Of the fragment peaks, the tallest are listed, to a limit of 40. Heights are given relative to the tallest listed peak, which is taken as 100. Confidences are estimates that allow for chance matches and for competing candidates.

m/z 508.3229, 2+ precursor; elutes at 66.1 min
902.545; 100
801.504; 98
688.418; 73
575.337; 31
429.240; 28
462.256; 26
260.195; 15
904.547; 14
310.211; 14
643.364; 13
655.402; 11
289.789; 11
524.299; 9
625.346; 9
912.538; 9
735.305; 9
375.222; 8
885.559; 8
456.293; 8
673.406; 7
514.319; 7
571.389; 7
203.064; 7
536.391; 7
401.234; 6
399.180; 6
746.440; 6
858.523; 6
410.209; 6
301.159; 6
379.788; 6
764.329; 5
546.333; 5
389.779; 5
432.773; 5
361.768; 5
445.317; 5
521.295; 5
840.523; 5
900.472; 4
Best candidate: ITILLSDLK (secure)
Mods: none | Elemental formula: C47H86N10O14 | Theoretical neutral mass: 1014.6325 Da | Precursor mass error: -1.2 ppm | Share of listed intensity explained: 61% | Backbone bonds with an ion: 7 of 8 | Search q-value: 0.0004 | Precursor neutral mass: 1014.631 Da
Assignments: 203.064 -> SD internal, 260.195 -> y(2), 310.211 -> b(3)-H2O, 375.222 -> y(3), 462.256 -> y(4), 575.337 -> y(5), 688.418 -> y(6), 801.504 -> y(7), 902.545 -> y(8)

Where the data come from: Proteins were digested with trypsin. Source instrument: timsTOF Pro.